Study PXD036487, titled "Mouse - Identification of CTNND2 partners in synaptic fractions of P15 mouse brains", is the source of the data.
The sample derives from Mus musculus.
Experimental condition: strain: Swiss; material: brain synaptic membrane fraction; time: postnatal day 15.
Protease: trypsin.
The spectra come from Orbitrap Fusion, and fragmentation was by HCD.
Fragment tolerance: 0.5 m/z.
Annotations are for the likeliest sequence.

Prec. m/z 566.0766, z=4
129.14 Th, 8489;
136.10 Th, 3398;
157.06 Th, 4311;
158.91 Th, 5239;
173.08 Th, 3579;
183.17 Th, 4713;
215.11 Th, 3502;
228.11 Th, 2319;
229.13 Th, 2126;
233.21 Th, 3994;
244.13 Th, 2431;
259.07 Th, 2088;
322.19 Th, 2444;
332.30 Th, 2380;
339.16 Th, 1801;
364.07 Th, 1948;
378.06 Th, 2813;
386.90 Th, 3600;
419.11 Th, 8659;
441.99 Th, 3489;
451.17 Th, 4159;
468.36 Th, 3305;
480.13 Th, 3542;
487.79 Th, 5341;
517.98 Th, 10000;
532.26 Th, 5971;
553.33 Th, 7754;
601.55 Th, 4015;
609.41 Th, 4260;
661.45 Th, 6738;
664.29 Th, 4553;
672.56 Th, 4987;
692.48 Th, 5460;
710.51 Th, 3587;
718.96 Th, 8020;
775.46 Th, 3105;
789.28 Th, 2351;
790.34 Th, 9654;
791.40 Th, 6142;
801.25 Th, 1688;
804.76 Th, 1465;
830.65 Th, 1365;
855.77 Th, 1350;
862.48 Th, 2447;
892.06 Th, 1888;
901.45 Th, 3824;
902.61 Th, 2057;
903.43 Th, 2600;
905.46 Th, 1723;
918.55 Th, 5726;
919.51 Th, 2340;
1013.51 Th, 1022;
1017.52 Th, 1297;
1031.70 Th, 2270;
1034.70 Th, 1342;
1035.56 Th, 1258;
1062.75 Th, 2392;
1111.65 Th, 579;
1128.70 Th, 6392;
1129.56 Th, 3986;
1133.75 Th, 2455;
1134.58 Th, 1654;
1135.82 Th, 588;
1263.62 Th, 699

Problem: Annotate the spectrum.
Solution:
y3 +GKK: 332.30
y4 +S: 419.11
y5 +L: 532.26
y6 +E: 661.45
y7 +E: 790.34
y8 +Q: 918.55
y9 +L: 1031.70
y10 +P: 1128.70
b2 +AS: 158.91
b5 +LAH: 480.13
b7 +LV: 692.48
b9++ +KD: 468.36
b10 +V: 1034.70
b10++: 517.98
b11 +V: 1133.75
b13++ +PL: 672.56
b15++ +QE: 801.25
y1-H2O: 129.14
y9-H2O: 1013.51
y10-NH3: 1111.65
b10-NH3: 1017.52
a3: 244.13
y12++ or y18+++: 664.29
y7 isotope: 791.40
y8 isotope: 919.51
y10 isotope: 1129.56
b11 isotope: 1134.58

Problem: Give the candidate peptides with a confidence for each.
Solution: ASLAHLVKDVVPLQEELSGKK
Estimated confidence: 0.99

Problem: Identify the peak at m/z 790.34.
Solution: That peak, m/z 790.34, is y7: the last 7 residues (EELSGKK), charge 1+.

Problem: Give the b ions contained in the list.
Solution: b2, b5, b7, b9, b10, b11, b13 and b15.

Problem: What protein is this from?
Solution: FYVE and coiled-coil domain-containing protein 1 (Fyco1, Q8VDC1), residues 434 to 454.